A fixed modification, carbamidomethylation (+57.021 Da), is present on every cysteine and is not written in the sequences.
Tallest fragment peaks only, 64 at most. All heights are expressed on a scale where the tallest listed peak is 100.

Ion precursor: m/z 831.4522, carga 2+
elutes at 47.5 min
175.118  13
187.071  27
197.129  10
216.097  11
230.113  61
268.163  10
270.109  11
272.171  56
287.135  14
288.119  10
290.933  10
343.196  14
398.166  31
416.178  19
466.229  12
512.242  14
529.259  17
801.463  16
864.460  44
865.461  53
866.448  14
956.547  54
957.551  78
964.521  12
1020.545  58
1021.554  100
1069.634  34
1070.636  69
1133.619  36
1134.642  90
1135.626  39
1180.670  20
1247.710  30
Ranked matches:
#1 GETQILGVTTLNM[Oxidation]LR (99%)
Mods: oxidation on M13
Elemental formula: C70H124N20O24S
Calculated monoisotopic mass: 1660.8818 Da
Bond coverage: 7 of 14
Protein: Polyribonucleotide nucleotidyltransferase (pnp, A0A9R0UBP2)
Position in protein: 377-391
Measured neutral mass: 1660.890 Da
Order not fixed by the main ion series: G1-E2, G7-V8, T9-L14
Fragment assignments: y1 +R = 175.118, y7 = 864.460, y9 +GV = 1020.545, y10 +L = 1133.619, b2 +GE = 187.071, b3 +T = 288.119, b4 +Q = 416.178, b5 +I = 529.259, y9-CH4SO = 956.547, y10-CH4SO = 1069.634, b3-H2O = 270.109, b4-H2O = 398.166, b5-NH3 = 512.242, int(TQI) = 343.196

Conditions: Material from Amycolatopsis mediterranei S699 was analysed. Recorded for this sample: material: cells. The proteins underwent trypsin digestion. MS instrument: Q Exactive.